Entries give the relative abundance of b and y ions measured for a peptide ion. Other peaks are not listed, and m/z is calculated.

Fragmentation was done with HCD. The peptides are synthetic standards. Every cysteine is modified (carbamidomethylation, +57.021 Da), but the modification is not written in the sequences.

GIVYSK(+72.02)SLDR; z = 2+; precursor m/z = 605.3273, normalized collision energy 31
171.113	95 b2
175.119	66 y1
270.181	33 b3
290.146	7 y2
345.693	2 y5++
389.209	10 y6++
433.245	3 b4
470.740	12 y7++
490.262	48 y4
690.378	33 y5
777.410	100 y6
940.473	92 y7
1039.542	54 y8

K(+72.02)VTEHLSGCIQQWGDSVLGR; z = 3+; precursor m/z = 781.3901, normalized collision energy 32
175.119	31 y1
201.123	10 b3++
232.140	23 y2
300.192	6 b2
345.224	15 y3
401.239	7 b3
444.293	12 y4
445.230	2 y8++
509.259	1 y9++
530.282	1 b4
531.325	38 y5
542.758	3 b9++
646.352	23 y6
667.341	13 b5
703.373	100 y7
709.846	2 y12++
738.357	3 y13++
780.425	13 b6
781.873	2 y14++
867.457	16 b7
889.453	94 y8
906.944	1 y16++
924.479	22 b8
1017.511	38 y9
1021.989	17 y18++
1084.509	3 b9
1084.526	1 b19++
1145.570	12 y10
1258.654	1 y11
1325.652	4 b11

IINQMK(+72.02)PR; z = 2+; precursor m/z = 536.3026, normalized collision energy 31
175.119	23 y1
227.175	55 b2
272.172	36 y2
341.218	11 b3
366.197	7 y5++
423.219	13 y6++
469.277	2 b4
472.288	29 y3
479.761	1 y7++
600.317	4 b5
603.328	36 y4
731.387	37 y5
800.433	1 b6
845.430	100 y6
897.486	1 b7
958.514	10 y7

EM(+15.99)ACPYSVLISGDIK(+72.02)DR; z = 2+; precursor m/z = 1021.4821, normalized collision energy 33
175.119	26 y1
277.085	19 b2
290.146	5 y2
348.122	13 b3
490.262	9 y3
603.346	26 y4
718.373	3 y5
775.394	18 y6
862.427	60 y7
975.511	39 y8
1067.454	2 b9
1088.595	69 y9
1187.663	28 y10
1274.695	42 y11
1437.758	9 y12
1534.811	100 y13

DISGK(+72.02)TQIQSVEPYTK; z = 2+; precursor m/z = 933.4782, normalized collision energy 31
147.113	27 y1
229.118	26 b2
248.160	20 y2
316.150	14 b3
373.172	5 b4
411.224	16 y3
508.277	100 y4
573.288	14 b5
596.814	1 y10++
637.319	25 y5
674.336	5 b6
736.388	10 y6
775.907	3 y13++
802.394	14 b7
819.423	1 y14++
823.420	36 y7
915.478	30 b8
951.478	32 y8
1043.537	10 b9
1064.562	23 y9
1192.621	7 y10
1293.668	36 y11
1493.785	2 y12
1550.806	8 y13
1637.838	2 y14

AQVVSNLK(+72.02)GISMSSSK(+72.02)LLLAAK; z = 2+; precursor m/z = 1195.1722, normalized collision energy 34
147.113	12 y1
200.103	100 b2
218.150	19 y2
289.187	23 y3
299.171	72 b3
398.240	14 b4
402.271	24 y4
485.272	10 b5
515.355	17 y5
599.315	3 b6
628.439	13 y6
712.399	15 b7
828.555	8 y7
912.515	4 b8
915.587	6 y8
969.536	4 b9
1002.619	9 y9
1082.620	3 b10
1089.651	13 y10
1220.692	10 y11
1307.724	36 y12
1420.808	6 y13
1477.829	35 y14
1677.946	14 y15

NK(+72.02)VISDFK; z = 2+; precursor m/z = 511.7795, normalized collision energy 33
147.113	23 y1
294.181	87 y2
305.166	1 y5++
315.166	100 b2
409.208	15 y3
414.235	33 b3
454.758	3 y7++
496.240	49 y4
527.319	3 b4
609.324	65 y5
708.393	92 y6
729.378	1 b6
908.509	8 y7

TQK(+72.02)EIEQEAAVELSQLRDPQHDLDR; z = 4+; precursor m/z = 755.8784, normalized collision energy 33
175.119	100 y1
230.114	18 b2
401.203	43 b6++
403.230	18 y3
430.230	19 b3
440.717	19 y7++
529.754	30 b8++
559.272	24 b4
565.272	14 b9++
672.356	23 b5
740.369	36 y12++
796.911	23 y13++
801.399	99 b6
821.414	16 y21+++
861.432	72 y14++
880.427	67 y7
910.966	55 y15++
946.485	47 y16++
982.003	35 y17++
1046.525	52 y18++
1058.500	28 b8

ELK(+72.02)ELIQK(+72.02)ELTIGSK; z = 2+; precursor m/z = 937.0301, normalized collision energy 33
147.113	22 y1
234.145	14 y2
243.134	18 b2
291.166	64 y3
404.250	37 y4
443.250	100 b3
505.298	47 y5
572.293	25 b4
618.382	30 y6
685.377	14 b5
747.425	31 y7
798.461	7 b6
926.519	4 b7
947.541	38 y8
1075.599	45 y9
1188.683	47 y10
1301.767	27 y11
1430.810	21 y12
1630.926	3 y13

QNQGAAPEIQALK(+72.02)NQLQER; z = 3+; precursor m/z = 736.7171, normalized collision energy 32
175.119	60 y1
273.156	12 y4++
304.162	27 y2
337.185	1 y5++
394.206	3 y6++
432.220	31 y3
494.265	19 y7++
499.226	6 b5
545.304	39 y4
550.807	5 y8++
570.263	53 b6
673.363	25 y5
706.896	1 y11++
711.373	8 b13++
787.406	100 y6
796.358	53 b8
819.944	4 y13++
855.463	10 y14++
909.442	22 b9
919.492	3 y16++
987.522	55 y7
1017.516	1 b18++
1040.543	1 y18++
1100.606	32 y8
1108.538	5 b11
1171.643	33 y9
1221.622	1 b12
1299.702	2 y10
1541.828	2 y12

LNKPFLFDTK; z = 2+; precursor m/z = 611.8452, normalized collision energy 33
147.113	7 y1
228.134	10 b2
248.160	34 y2
356.229	2 b3
363.187	9 y3
434.234	3 y7++
453.282	1 b4
498.282	6 y8++
510.256	15 y4
538.792	1 b9++
555.303	3 y9++
600.350	1 b5
623.340	11 y5
713.434	2 b6
770.408	10 y6
860.503	1 b7
867.461	100 y7
975.530	4 b8
995.556	12 y8
1076.578	1 b9
1109.599	3 y9

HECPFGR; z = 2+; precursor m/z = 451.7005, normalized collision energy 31
175.119	51 y1
232.140	6 y2
238.634	1 y4++
267.109	70 b2
336.134	3 b5++
364.645	1 b6++
379.209	4 y3
427.139	9 b3
476.262	59 y4
524.192	1 b4
636.292	100 y5
671.261	3 b5
728.282	3 b6
765.335	86 y6

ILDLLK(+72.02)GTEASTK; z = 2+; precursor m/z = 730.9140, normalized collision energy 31
147.113	19 y1
227.175	40 b2
248.160	11 y2
335.193	17 y3
342.202	100 b3
347.174	1 y7++
406.230	16 y4
447.232	7 y8++
455.286	30 b4
503.774	9 y9++
535.272	12 y5
560.316	2 y10++
568.370	8 b5
636.320	8 y6
674.372	2 y12++
693.341	79 y7
768.487	3 b6
893.457	83 y8
926.556	3 b8
1006.542	33 y9
1119.626	8 y10
1234.652	32 y11
1347.737	4 y12

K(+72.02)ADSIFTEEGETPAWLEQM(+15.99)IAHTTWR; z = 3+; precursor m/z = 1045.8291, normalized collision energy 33
175.119	100 y1
272.160	72 b2
361.198	26 y2
387.187	90 b3
462.246	25 y3
474.219	41 b4
563.294	30 y4
700.353	26 y5
701.351	23 y11++
771.390	48 y6
878.435	40 y14++
884.474	24 y7
1159.568	24 y9
1288.610	33 y10
1401.694	30 y11